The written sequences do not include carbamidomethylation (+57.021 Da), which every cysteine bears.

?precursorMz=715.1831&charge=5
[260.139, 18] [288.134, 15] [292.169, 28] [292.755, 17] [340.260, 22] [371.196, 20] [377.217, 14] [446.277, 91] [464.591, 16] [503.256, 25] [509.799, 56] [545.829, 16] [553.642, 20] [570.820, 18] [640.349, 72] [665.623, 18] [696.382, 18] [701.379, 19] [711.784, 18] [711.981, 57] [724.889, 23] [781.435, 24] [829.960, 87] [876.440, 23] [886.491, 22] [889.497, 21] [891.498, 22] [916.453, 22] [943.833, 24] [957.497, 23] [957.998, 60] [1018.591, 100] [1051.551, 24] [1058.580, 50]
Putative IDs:
1. KTWNTLGDYLTHLEQLPLGPHVASFLGHSALR, probability 0.90
PTMs: none | Monoisotopic mass: 3570.8736 Da | Precursor mass error: +1.6 ppm | Intensity explained: 59% | Cleavages seen: 11 of 31 | Observed mass: 3570.879 Da | Order not fixed by the main ion series: K1-D8, Y9-Q15, P20-V22, A23-F25, S29-R32
Fragment assignments:
int. TW-CO 260.139
int. TW 288.134
y(5)++ 292.169
int. LEQ 371.196
y(7)++ 377.217
y(4) 446.277
y(13)+++ 464.591
y(16)+++ 553.642
y(11)-NH3++ 570.820
y(6) 640.349
y(13)++ 696.382
prec-NH3^5 711.784
prec-NH3^5 isotope 711.981
y(14)++ 724.889
y(15)++ 781.435
y(16)++ 829.960
y(17)++ 886.491
b(8) 916.453
b(16)++ 957.497
y(10) 1058.580

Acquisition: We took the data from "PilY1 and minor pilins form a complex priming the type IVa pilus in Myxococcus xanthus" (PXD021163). Species sampled: Myxococcus xanthus DK 1622. Experimental condition: strain: DK1622 derivative. Protein cleavage by trypsin. What were the spectra measured on? Q Exactive.